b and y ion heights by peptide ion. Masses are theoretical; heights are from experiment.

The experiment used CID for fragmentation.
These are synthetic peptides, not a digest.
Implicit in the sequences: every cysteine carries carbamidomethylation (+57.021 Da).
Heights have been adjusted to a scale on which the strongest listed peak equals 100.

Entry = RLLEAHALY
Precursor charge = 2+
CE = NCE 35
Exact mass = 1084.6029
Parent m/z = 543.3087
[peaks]
929.509 = 1 y8
904.536 = 1 b8
816.425 = 1 y7
791.452 = 13 b7
720.415 = 11 b6
703.341 = 1 y6
583.356 = 11 b5
574.298 = 3 y5
512.319 = 8 b4
503.261 = 2 y4
465.258 = 1 y8²⁺
452.772 = 61 b8²⁺
396.230 = 100 b7²⁺
383.277 = 1 b3
366.202 = 1 y3
360.711 = 53 b6²⁺
295.165 = 5 y2
292.182 = 1 b5²⁺
287.653 = 1 y5²⁺
270.192 = 1 b2
256.663 = 1 b4²⁺
252.134 = 1 y4²⁺
182.081 = 2 y1

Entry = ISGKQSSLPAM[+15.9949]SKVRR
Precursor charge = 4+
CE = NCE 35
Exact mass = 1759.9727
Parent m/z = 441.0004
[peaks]
801.446 = 3 b8
752.425 = 1 y13²⁺
715.887 = 1 b14²⁺
688.377 = 8 y12²⁺
688.362 = 8 b7
666.353 = 1 b13²⁺
645.415 = 1 y5
624.348 = 1 y11²⁺
602.306 = 1 b12²⁺
601.330 = 1 b6
580.832 = 1 y10²⁺
558.383 = 1 y4
549.970 = 76 y15³⁺
537.316 = 6 y9²⁺
529.628 = 1 b15³⁺
520.959 = 34 y14³⁺
514.298 = 1 b5
501.952 = 1 y13³⁺
485.272 = 1 b10²⁺
480.774 = 100 y8²⁺
459.254 = 1 y12³⁺
449.753 = 1 b9²⁺
444.571 = 1 b13³⁺
432.248 = 5 y7²⁺
430.288 = 1 y3
416.568 = 1 y11³⁺
401.227 = 6 b8²⁺
396.729 = 1 y6²⁺
387.557 = 10 y10³⁺
386.240 = 1 b4
358.546 = 2 y9³⁺
344.685 = 2 b7²⁺
323.211 = 1 y5²⁺
320.852 = 27 y8³⁺
301.169 = 1 b6²⁺
288.501 = 1 y7³⁺
258.145 = 1 b3
215.810 = 1 y5³⁺
215.648 = 1 y3²⁺
201.123 = 2 b2
186.799 = 1 y4³⁺
175.119 = 1 y1
166.114 = 1 y2²⁺

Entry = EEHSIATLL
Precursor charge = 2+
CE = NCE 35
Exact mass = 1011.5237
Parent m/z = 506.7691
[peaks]
881.436 = 47 b8
768.352 = 40 b7
754.446 = 1 y7
667.305 = 19 b6
617.387 = 1 y6
596.267 = 7 b5
530.355 = 1 y5
441.222 = 100 b8²⁺
417.271 = 6 y4
396.151 = 2 b3
384.680 = 4 b7²⁺
346.234 = 9 y3
334.156 = 1 b6²⁺
298.637 = 1 b5²⁺
259.092 = 1 b2
245.186 = 29 y2
242.095 = 1 b4²⁺

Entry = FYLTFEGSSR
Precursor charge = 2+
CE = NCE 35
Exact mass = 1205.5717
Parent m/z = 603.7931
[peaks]
1059.510 = 3 y9
1032.467 = 1 b9
945.435 = 2 b8
896.447 = 100 y8
858.403 = 3 b7
801.382 = 14 b6
783.363 = 90 y7
682.315 = 47 y6
672.339 = 11 b5
535.247 = 31 y5
530.259 = 3 y9²⁺
525.271 = 19 b4
448.727 = 7 y8²⁺
424.223 = 20 b3
406.204 = 29 y4
392.185 = 1 y7²⁺
349.183 = 5 y3
341.661 = 1 y6²⁺
311.139 = 47 b2
262.151 = 3 y2
175.119 = 1 y1

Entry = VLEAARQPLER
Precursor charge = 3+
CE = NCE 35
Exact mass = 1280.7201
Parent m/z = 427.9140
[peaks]
865.489 = 1 b8
768.436 = 1 b7
642.357 = 1 y5
640.378 = 1 b6
591.833 = 12 y10²⁺
554.311 = 1 b10²⁺
535.291 = 100 y9²⁺
514.298 = 2 y4
489.790 = 1 b9²⁺
484.277 = 1 b5
470.770 = 12 y8²⁺
435.251 = 4 y7²⁺
433.248 = 1 b8²⁺
417.246 = 1 y3
413.239 = 1 b4
399.733 = 1 y6²⁺
384.722 = 3 b7²⁺
342.202 = 2 b3
320.692 = 1 b6²⁺
304.162 = 1 y2
257.653 = 1 y4²⁺
213.160 = 10 b2
209.126 = 1 y3²⁺
175.119 = 1 y1

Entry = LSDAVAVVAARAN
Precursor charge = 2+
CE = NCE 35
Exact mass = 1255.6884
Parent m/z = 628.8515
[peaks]
1143.612 = 1 y12
1124.642 = 8 b12
1056.580 = 1 y11
1053.605 = 21 b11
941.553 = 1 y10
897.504 = 25 b10
870.516 = 6 y9
826.467 = 29 b9
771.447 = 30 y8
755.430 = 26 b8
700.410 = 16 y7
656.361 = 25 b7
601.342 = 34 y6
572.309 = 3 y12²⁺
562.825 = 34 b12²⁺
557.293 = 14 b6
527.306 = 100 b11²⁺
502.273 = 24 y5
486.256 = 20 b5
471.280 = 1 y10²⁺
431.236 = 26 y4
387.187 = 4 b4
386.227 = 1 y8²⁺
360.199 = 17 y3
316.150 = 2 b3
301.174 = 1 y6²⁺
204.098 = 2 y2
201.123 = 1 b2

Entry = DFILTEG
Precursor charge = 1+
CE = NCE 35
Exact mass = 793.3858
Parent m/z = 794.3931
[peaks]
719.361 = 100 b6
679.366 = 1 y6
590.318 = 51 b5
532.298 = 7 y5
489.271 = 29 b4
419.214 = 11 y4
376.187 = 23 b3
306.130 = 2 y3
263.103 = 5 b2